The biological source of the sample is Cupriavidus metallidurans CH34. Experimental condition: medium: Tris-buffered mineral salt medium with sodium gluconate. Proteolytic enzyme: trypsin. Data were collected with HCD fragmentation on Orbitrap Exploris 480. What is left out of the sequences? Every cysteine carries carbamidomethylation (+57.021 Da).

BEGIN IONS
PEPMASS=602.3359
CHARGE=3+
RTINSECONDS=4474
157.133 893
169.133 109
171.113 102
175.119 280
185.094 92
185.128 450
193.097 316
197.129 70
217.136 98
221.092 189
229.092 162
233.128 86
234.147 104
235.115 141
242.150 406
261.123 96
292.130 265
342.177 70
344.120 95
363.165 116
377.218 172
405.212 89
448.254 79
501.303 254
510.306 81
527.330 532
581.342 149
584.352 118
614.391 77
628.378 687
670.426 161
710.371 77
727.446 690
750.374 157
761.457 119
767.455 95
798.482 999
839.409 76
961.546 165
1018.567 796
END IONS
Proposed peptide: HVVEAVDVSGAAPVVTVR - 0.55
Neutral mass: 1803.986 Da
Fragment ions: y1 (175.119), b4^2+ (233.128), y6 (670.426), b7 (750.374)